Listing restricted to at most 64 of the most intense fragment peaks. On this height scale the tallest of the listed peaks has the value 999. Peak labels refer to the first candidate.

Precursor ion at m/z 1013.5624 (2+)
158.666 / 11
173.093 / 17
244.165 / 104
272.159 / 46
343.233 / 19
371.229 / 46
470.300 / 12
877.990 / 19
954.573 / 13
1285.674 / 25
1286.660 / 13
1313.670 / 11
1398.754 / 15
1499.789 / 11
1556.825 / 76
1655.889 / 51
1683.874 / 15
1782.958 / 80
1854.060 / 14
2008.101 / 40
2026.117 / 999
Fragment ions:
b2: 173.093
y2: 244.165
b3: 272.159
y3: 343.233
b4: 371.229
b5: 470.300
y16 2+: 877.990
y8: 954.573
y11: 1285.674
y12: 1398.754
y13: 1499.789
y14: 1556.825
y15: 1655.889
b16: 1683.874
b17: 1782.958
y17: 1854.060
p: 2026.117
Rank 1: TAVVVGTITDDVRVQEVPK
Probability: 0.99
Runners-up: none found
Molecular formula: C88H152N24O30
Precursor error: -0.2 ppm
Bond coverage: 10 of 18
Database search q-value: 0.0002
From protein: Large ribosomal subunit protein eL18 (RPL18, Q07020)
Protein positions: 79-97
Organism: Homo sapiens
Measured neutral mass: 2025.110 Da

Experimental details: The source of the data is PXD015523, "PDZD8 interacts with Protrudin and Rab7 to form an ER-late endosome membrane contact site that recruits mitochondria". The sample was sourced from Homo sapiens. The study identifies interaction partners of the ER protein PDZD8 and of Protrudin (ZFYVE27) to characterise an ER–late endosome membrane contact site. Endogenous proteins were immunoprecipitated from crosslinked HCT116 cells with anti-PDZD8 or anti-Protrudin antibodies, or without antibody as control, in three biological replicates each, and analysed by label-free mass spectrometry. Sample details: strain: HCT116; material: cells; treatment: DSP crosslinking; extract: immunoprecipitation, on-bead tryptic digest. The enzyme used for digestion was trypsin. The spectra were recorded on Q Exactive Plus. Fragment peaks have been charge-reduced to 1+ wherever their charge could be determined.